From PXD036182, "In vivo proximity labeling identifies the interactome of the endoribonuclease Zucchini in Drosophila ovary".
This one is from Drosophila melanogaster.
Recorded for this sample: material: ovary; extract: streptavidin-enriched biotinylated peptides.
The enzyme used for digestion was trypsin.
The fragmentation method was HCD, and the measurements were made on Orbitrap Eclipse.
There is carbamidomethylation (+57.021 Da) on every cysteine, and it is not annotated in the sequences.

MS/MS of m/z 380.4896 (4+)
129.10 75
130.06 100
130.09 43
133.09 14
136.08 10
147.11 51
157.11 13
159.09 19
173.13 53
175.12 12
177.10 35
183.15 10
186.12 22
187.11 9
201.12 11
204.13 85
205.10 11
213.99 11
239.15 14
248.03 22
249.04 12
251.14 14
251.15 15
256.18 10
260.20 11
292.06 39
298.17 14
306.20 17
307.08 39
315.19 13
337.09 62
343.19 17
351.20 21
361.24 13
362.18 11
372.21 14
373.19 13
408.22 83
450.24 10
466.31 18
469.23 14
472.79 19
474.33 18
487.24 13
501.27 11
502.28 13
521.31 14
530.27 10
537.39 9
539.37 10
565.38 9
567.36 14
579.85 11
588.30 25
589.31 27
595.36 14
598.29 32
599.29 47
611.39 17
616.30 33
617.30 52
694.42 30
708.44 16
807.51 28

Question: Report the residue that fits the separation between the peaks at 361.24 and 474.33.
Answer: Here the gap is 113.09, a match for leucine or isoleucine (L/I) with its residue mass of 113.08.

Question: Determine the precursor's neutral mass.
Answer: The neutral mass is 1517.929 Da, from (m/z − 1.00728) × 4.

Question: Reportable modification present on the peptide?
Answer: No reportable modification.

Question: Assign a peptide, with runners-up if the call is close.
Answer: TVRPLVELHLTLK
Reliability: 99%

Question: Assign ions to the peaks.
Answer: y(1)-H2O+ = 129.10; y(1)-NH3+ = 130.09; y(1)+ = 147.11; a(2)+ = 173.13; b(2)+ = 201.12; y(2)+ = 260.20; y(5)++ = 306.20; y(3)+ = 361.24; y(4)+ = 474.33; a(5)+ = 539.37; b(5)+ = 567.36; b(10)++ = 579.85; y(5)+ = 611.39
Likely co-fragmented peptide: RWWSIGFGK [z=3] - y(2)+ = 204.13; b(2)+ = 343.19; y(3)+ = 351.20; y(4)+ = 408.22; y(5)+ = 521.31; b(4)+ = 616.30